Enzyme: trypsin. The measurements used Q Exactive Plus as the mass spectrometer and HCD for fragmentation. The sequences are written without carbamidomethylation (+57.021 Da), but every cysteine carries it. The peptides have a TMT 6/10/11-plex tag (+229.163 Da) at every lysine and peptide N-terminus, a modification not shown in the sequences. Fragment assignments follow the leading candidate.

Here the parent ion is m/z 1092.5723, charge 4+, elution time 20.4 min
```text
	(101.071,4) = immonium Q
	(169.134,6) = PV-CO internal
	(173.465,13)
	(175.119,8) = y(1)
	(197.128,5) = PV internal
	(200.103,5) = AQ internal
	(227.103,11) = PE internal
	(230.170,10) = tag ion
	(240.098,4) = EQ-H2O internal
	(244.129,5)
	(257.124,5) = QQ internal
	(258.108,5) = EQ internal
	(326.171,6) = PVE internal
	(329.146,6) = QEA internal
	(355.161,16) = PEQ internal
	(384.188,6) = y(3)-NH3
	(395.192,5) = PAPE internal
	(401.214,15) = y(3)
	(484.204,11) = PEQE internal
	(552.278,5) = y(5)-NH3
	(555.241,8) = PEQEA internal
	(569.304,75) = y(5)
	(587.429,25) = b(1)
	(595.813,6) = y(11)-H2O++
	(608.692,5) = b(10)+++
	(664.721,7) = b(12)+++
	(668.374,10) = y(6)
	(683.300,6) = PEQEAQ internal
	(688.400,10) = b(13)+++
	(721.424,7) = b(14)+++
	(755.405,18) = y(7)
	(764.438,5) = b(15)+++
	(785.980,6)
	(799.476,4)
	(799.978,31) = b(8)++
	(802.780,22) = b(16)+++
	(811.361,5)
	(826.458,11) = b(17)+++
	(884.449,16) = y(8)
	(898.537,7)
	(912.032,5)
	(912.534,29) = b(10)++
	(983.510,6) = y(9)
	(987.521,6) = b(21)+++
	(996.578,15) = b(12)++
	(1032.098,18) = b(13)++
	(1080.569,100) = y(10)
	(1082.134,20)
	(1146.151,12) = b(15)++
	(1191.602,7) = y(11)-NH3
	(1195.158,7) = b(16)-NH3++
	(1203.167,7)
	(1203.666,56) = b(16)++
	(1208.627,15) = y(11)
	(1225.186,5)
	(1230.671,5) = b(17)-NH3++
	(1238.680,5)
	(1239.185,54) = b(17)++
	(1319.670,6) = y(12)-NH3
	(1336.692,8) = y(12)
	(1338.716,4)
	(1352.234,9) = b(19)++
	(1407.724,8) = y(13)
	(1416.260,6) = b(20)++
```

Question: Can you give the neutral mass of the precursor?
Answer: 4366.260 Da, i.e. (m/z − 1.00728) × 4.

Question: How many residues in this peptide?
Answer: It has 34 residues.

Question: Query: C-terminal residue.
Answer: Arginine (R).

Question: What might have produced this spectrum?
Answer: KPEEANNKPQPAAVEDAPEQEAQQPVESVPAPER
Estimated probability: 99%

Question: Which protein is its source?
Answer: Zinc-binding domain-containing protein (CTHT_0062850, G0SE85, Chaetomium thermophilum), residues 99 to 132.

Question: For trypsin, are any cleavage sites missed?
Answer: None present.

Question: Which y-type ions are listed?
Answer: y1, y3, y5, y6, y7, y8, y9, y10, y11, y12 and y13.